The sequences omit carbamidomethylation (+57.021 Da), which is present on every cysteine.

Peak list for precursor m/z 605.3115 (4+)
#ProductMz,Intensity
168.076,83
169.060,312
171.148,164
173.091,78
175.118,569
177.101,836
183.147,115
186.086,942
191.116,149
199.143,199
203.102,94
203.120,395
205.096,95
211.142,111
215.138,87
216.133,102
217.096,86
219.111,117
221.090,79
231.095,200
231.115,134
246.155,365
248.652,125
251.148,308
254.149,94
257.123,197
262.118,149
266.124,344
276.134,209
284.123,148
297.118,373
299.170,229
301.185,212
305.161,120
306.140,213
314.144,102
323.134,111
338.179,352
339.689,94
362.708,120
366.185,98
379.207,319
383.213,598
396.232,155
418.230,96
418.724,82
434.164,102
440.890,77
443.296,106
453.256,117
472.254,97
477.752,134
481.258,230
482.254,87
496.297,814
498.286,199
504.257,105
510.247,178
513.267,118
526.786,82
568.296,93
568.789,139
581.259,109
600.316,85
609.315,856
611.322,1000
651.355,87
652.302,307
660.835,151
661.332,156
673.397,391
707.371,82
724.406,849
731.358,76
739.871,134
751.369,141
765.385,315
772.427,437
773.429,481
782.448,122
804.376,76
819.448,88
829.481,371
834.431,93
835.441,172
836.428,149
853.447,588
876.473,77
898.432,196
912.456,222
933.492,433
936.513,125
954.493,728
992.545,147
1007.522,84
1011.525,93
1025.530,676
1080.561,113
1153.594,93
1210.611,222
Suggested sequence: VMIHQPLGGFQGQATEIDIHAR
Estimated probability: 99%
Alternative assignments: nothing close
PTMs: none
Calculated monoisotopic mass: 2417.2274 Da
Explained intensity: 64%
Bonds covered: 18 of 21
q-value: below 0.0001
Protein: ATP-dependent Clp protease proteolytic subunit (clpP, A0A0K2G6Z7)
Location: 119-140
Observed mass: 2417.217 Da
Residues whose order the peaks leave open: V1-M2, I3-H4, P6-L7
What each peak is:
AT internal: 173.091
y1: 175.118
GF-CO internal: 177.101
PL-CO internal: 183.147
QG internal: 186.086
TE-CO internal: 203.102
a2: 203.120
GF internal: 205.096
PL internal: 211.142
TE internal: 231.095
b2: 231.115
y2: 246.155
y4^2: 248.652
IH internal: 251.148
GQA internal: 257.123
GGF internal: 262.118
HQ internal: 266.124
FQ internal: 276.134
b5^2: 305.161
QGQ internal: 314.144
y6^2: 362.708
y3-NH3: 366.185
IHQ internal: 379.207
y3: 383.213
PLGGF internal: 472.254
y8^2: 477.752
b4: 481.258
y4: 496.297
MIHQ internal: 510.247
y9^2: 513.267
y10-H2O^2: 568.296
y10-NH3^2: 568.789
b5: 609.315
y5: 611.322
y12-H2O^2: 660.835
y12-H2O^2 isotope: 661.332
y6: 724.406
b7: 819.448
y7-H2O: 835.441
y7-NH3: 836.428
y7: 853.447
b8: 876.473
b9: 933.492
y8: 954.493
y9-H2O: 1007.522
y9: 1025.530
b10: 1080.561
y10: 1153.594
y11: 1210.611

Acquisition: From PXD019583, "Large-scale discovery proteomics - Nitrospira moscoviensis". Taxon: Nitrospira moscoviensis. Sample details: run type: fraction series; strain: M-1; genome: NZ_CP011801.1; material: cells; medium: NOB mineral salts medium with nitrite; setting: membrane bioreactor, steady state; extract: soluble protein fraction, high pH reversed-phase fractionated; fraction: high pH fraction 6. Digestion enzyme: trypsin. The experiment used Q Exactive as its mass spectrometer.